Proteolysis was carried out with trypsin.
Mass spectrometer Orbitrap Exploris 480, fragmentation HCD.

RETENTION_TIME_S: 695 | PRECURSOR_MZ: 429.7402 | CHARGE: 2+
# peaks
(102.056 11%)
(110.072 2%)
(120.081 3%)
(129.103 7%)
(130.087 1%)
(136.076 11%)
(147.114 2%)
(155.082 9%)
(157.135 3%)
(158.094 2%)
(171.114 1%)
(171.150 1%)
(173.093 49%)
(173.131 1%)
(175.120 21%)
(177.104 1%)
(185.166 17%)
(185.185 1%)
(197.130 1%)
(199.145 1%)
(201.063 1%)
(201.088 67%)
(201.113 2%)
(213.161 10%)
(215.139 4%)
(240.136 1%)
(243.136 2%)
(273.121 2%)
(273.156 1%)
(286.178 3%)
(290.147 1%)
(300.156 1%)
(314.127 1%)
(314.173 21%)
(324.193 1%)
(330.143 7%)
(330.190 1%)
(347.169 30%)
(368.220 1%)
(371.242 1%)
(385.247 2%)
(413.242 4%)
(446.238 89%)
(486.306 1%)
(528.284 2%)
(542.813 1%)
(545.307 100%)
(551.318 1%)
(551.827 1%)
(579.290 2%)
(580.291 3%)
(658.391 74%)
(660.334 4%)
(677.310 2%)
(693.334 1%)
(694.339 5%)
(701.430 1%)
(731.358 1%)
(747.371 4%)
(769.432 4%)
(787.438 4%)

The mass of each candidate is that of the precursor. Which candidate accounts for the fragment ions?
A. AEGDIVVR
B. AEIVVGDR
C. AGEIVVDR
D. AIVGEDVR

The peptide is AEIVVGDR (B). Totals of matched b and y ions: 4 for A, 11 for B, 3 for C and 2 for D.

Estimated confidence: 0.99
Annotated peaks: 102.056 -> imm E | 158.094 -> y1-NH3+ | 171.150 -> VV-CO internal | 173.093 -> a2+ | 175.120 -> y1+ | 185.166 -> IV-CO internal | 199.145 -> VV internal | 201.088 -> b2+ | 213.161 -> IV internal | 215.139 -> EI-CO internal | 243.136 -> EI internal | 273.121 -> y2-NH3+ | 273.156 -> y5++ | 286.178 -> a3+ | 290.147 -> y2+ | 314.173 -> b3+ | 330.143 -> y3-NH3+ | 347.169 -> y3+ | 385.247 -> a4+ | 413.242 -> b4+ | 446.238 -> y4+ | 528.284 -> y5-NH3+ | 545.307 -> y5+ | 551.318 -> b6-H2O+ | 658.391 -> y6+ | 787.438 -> y7+